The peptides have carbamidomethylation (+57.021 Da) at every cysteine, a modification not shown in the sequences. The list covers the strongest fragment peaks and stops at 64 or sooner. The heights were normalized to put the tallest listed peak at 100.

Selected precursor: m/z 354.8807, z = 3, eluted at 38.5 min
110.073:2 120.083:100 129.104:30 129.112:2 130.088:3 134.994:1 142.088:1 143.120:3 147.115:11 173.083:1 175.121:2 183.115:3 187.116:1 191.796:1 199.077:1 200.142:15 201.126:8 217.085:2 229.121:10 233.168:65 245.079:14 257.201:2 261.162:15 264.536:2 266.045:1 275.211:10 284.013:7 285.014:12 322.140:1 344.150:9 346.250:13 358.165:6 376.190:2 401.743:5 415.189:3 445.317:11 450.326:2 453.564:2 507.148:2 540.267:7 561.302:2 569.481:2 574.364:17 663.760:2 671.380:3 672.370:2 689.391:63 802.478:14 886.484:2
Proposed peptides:
1. LFLDEVAKK, probability 0.99
Calculated mass: 1061.6121 Da; Precursor mass error: +7.7 ppm; Intensity explained: 88%; Neutral mass: 1061.620 Da; Residues the ladder does not order: L1-F2
Interpreted peaks:
147.12,y1
275.21,y2
346.25,y3
445.32,y4
574.36,y5
689.39,y6
802.48,y7
401.74,y7++
261.16,b2
129.10,y1-H2O
130.09,y1-NH3
257.20,y2-H2O
671.38,y6-H2O
672.37,y6-NH3
233.17,a2
200.14,int(AK)
201.13,int(LD-CO)
217.09,int(DE-CO)
229.12,int(LD)
245.08,int(DE)
344.15,int(DEV)
358.17,int(LDE)
376.19,int(FLD)
415.19,int(DEVA)
120.08,imm F

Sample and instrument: This one is from Homo sapiens. Proteins were cut into peptides with trypsin. Ions fragmented via HCD.